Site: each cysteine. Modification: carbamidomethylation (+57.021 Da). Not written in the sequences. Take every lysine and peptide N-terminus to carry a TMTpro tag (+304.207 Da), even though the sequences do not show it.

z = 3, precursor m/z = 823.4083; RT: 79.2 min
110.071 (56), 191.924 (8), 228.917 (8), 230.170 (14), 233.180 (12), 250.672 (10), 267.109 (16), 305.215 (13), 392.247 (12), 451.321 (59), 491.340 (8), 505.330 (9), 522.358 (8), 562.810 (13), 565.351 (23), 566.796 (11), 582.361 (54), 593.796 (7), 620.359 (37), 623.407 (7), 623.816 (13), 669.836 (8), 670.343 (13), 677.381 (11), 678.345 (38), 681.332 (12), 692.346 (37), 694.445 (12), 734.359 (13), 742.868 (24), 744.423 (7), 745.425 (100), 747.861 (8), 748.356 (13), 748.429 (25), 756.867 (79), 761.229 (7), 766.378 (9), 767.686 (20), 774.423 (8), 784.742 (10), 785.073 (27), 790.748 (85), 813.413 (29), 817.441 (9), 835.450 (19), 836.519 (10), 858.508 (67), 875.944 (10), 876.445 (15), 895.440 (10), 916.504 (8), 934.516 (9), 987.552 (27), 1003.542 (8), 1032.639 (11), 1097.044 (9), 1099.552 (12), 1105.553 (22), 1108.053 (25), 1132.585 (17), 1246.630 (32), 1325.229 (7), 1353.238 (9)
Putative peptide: SLDGASVS[+79.9663]ENHEIYMK [0.98]
Error: +3.2 ppm
Intensity explained: 63%
Cleavages seen: 12 of 15
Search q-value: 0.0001
Assignments: 110.071: Imm-H, 267.109: internal-HE, 305.215: tag ion, 392.247: b1, 451.321: y1, 505.330: b2, 562.810: y6²⁺, 582.361: y2, 620.359: b3, 677.381: b4, 692.346: b11-H3PO4²⁺, 745.425: y3, 756.867: b12-H3PO4²⁺, 790.748: p-H3PO4³⁺, 813.413: b13-H3PO4²⁺, 817.441: b6-H2O, 835.450: b6, 858.508: y4, 875.944: y13-H3PO4²⁺, 876.445: y13-H3PO4²⁺ iso1, 916.504: b7-H2O, 934.516: b7, 987.552: y5, 1003.542: b8-H3PO4, 1132.585: b9-H3PO4, 1246.630: b10-H3PO4

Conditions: Sample species: Mus musculus. Experimental condition: material: whole brain; time: postnatal day 21; extract: phosphopeptide immunoaffinity enrichment. Peptides were generated by digestion with trypsin. The measurements used Orbitrap Fusion as the mass spectrometer and HCD for fragmentation.